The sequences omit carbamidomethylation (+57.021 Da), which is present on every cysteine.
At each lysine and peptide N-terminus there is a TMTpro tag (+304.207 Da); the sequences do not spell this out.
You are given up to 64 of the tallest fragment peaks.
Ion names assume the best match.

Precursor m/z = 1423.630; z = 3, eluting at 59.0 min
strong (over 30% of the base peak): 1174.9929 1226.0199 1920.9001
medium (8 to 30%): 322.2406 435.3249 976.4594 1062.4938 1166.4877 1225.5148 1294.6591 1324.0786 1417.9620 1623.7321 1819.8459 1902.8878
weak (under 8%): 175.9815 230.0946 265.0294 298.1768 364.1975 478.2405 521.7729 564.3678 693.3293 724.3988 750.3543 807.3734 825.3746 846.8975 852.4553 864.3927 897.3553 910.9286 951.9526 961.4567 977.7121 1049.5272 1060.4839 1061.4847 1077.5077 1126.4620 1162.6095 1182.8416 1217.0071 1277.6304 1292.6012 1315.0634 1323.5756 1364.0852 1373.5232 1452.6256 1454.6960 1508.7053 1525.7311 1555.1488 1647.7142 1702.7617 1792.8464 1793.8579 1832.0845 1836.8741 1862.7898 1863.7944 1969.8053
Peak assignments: int(PVT) 298.1768 | z3+H 364.1975 | c1 435.3249 | z4+H 478.2405 | c2 564.3678 | z6+H 693.3293 | c3 724.3988 | z7+H 750.3543 | z8+H 807.3734 | c4 852.4553 | z9+H 864.3927 | y10 976.4594 | b6 1049.5272 | y11-NH3 1060.4839 | z11 1061.4847 | z11+H 1062.4938 | y11 1077.5077 | y21++ 1126.4620 | b7 1162.6095 | y22-NH3++ 1166.4877 | y22++ 1174.9929 | y23-NH3++ 1217.0071 | y23++ 1225.5148 | y23++ isotope 1226.0199 | b8 1277.6304 | y13 1292.6012 | c8 1294.6591 | y25-NH3++ 1315.0634 | y25++ 1323.5756 | precursor-NH3+++ 1417.9620 | y14 1452.6256 | c9 1454.6960 | b10 1508.7053 | c10 1525.7311 | b11 1623.7321 | b12-H2O 1702.7617 | b13 1819.8459 | c13 1836.8741 | b14-H2O 1902.8878 | b14 1920.9001
Candidate: IECQDVLDCADPVTPPGECCPVCSQTPGGGNTNFGR (confidence 90%)
Modifications: only the fixed ones; Chemical formula: C168[13C]7H275N49[15N]2O63S5; Backbone bonds with an ion: 17 of 35; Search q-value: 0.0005; From protein: Collagen alpha-2(V) chain (COL5A2, P05997); Neutral mass: 4267.868 Da

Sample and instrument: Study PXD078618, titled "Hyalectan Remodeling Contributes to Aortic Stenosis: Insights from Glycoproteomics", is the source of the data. The origin of the sample is Homo sapiens. Conditions of this sample: material: aortic valve leaflet; extract: guanidine HCl extract, glycopeptide enriched (HILIC-Z); multiplexed groups: control valve, noncalcified and calcified regions of diseased valve, pooled reference. The proteins had been digested by trypsin. Data were collected with EThcD fragmentation on Orbitrap Ascend.